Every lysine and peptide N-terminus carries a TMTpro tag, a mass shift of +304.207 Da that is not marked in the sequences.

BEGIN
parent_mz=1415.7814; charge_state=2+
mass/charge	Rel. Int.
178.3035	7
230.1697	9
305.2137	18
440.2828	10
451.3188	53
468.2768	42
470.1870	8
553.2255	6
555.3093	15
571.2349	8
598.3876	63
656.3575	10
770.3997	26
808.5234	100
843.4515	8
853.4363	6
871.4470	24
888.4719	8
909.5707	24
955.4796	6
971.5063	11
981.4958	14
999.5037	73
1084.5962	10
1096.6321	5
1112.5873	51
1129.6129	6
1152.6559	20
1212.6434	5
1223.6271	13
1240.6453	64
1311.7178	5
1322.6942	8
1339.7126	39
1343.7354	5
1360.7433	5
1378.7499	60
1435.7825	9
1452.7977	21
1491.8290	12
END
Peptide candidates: {"YSTNTQIQVLPEGGETPIFK": "confident"}
PTMs: only the fixed ones; Calculated monoisotopic mass: 2829.5410 Da; Matched intensity: 95%; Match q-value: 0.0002; Source protein: Scinderin (Scin, Q60604); Organism: Mus musculus; Measured neutral mass: 2829.548 Da; Residues whose order the peaks leave open: P11-E12, G13-E15, P17-I18
Identified fragments: 305.2137 intact tag, 440.2828 a1+, 451.3188 y1+, 468.2768 b1+, 470.1870 internal-PEGGE, 555.3093 b2+, 571.2349 internal-PEGGET, 598.3876 y2+, 656.3575 b3+, 770.3997 b4+, 808.5234 y4+, 843.4515 a5+, 853.4363 b5-H2O+, 871.4470 b5+, 909.5707 y5+, 971.5063 a6+, 981.4958 b6-H2O+, 999.5037 b6+, 1084.5962 a7+, 1112.5873 b7+, 1129.6129 y18-H2O++, 1152.6559 y8+, 1212.6434 a8+, 1223.6271 b8-NH3+, 1240.6453 b8+, 1311.7178 a9+, 1322.6942 b9-NH3+, 1339.7126 b9+, 1360.7433 y10-H2O+, 1378.7499 y10+, 1435.7825 b10-NH3+, 1452.7977 b10+, 1491.8290 y11+

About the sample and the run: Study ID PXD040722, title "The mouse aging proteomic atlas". Organism of origin: Mus musculus. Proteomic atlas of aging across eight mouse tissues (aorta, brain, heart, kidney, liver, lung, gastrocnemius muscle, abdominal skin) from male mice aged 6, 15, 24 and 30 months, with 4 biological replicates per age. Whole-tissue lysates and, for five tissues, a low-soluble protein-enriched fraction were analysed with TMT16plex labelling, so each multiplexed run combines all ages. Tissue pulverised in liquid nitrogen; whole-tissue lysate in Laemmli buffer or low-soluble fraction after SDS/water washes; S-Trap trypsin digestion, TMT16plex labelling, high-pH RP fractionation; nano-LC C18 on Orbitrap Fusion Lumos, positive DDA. The sample: strain: C57BL/6J; genotype: wild type; mixed in run: ages 6, 15, 24 and 30 months. Cleavage enzyme: trypsin. Spectra were acquired on Orbitrap Fusion Lumos.